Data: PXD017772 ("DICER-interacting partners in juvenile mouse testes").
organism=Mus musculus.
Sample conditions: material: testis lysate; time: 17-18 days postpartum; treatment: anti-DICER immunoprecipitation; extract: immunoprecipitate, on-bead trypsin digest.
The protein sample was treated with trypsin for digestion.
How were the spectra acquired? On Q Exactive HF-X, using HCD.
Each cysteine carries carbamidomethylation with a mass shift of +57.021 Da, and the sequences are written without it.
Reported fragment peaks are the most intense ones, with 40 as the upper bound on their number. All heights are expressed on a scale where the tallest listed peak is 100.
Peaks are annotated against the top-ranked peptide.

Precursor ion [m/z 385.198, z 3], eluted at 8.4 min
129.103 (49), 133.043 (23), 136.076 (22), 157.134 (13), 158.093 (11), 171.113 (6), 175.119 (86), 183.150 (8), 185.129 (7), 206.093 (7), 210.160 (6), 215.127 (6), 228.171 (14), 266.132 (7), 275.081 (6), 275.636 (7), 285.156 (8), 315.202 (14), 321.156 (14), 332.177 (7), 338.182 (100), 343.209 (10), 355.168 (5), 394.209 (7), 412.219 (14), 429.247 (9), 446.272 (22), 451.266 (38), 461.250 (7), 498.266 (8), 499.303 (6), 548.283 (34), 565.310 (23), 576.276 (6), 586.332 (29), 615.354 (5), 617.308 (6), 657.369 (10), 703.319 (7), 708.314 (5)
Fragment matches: 175.119 (y_1); 338.182 (y_2); 451.266 (y_3); 565.310 (y_4); 228.171 (b_2); 315.202 (b_3); 429.247 (b_4); 215.127 (b_4²⁺); 703.319 (b_6); 158.093 (y_1-NH3); 321.156 (y_2-NH3); 548.283 (y_4-NH3); 708.314 (y_5-NH3); 210.160 (b_2-H2O); 412.219 (b_4-NH3); 275.081 (int. NC); 133.043 (immonium C(cam)); 136.076 (immonium Y)
Candidate: KVSNCNLYR
Match confidence: very strong
PTMs: only the fixed ones; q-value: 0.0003; Protein: Endoribonuclease Dicer (Dicer1, Q8R418); Species: Mus musculus; Measured neutral mass: 1152.572 Da; Stretches of unproven order: K1-V2